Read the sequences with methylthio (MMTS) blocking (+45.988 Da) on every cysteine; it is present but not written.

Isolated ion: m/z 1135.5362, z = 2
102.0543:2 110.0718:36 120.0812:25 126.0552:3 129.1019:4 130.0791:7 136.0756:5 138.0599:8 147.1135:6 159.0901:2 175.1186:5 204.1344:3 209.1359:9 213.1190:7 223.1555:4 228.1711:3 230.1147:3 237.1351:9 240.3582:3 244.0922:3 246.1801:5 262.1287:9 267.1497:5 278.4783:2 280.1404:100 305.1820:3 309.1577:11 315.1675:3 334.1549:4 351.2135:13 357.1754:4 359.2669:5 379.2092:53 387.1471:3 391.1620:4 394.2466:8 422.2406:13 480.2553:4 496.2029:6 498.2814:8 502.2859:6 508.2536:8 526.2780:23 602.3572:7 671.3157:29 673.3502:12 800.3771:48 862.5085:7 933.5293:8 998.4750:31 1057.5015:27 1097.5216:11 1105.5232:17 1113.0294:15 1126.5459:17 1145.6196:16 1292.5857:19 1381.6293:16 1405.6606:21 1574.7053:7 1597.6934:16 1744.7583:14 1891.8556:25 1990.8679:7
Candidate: AAHVFFTDSCPDALFNELVK
ID confidence: very high
Also possible: none found
PTMs: only the fixed ones; Chemical formula: C103H152N24O30S2; Calculated monoisotopic mass: 2269.0548 Da; Precursor error: +1.4 ppm; From protein: Syntaxin-binding protein 1 (STXBP1, Q6R748); Organism: Gallus gallus
Fragment assignments:
280.1404,b3
379.2092,b4
110.0718,H immonium
120.0812,F immonium
1891.8556,y16
526.2780,b5
1126.5459,precursor-H2O 2+
1597.6934,y14
1381.6293,y12
1145.6196,y10
1744.7583,y15
351.2135,a4
673.3502,b6
237.1351,internal HV
262.1287,b3-H2O
498.2814,a5
933.5293,y8
862.5085,y7
602.3572,y5
147.1135,y1
359.2669,y3
246.1801,y2
129.1019,y1-H2O
391.1620,internal FNE
357.1754,internal NEL
244.0922,internal NE
228.1711,y2-H2O
102.0543,E immonium

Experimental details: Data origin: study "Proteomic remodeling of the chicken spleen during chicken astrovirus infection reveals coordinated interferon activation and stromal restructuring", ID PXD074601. Derived from Gallus gallus. Sample details: strain: specific-pathogen-free White Leghorn; material: spleen; time: 4 days post-infection. Protein digestion was performed with trypsin. What were the spectra measured on? Q Exactive.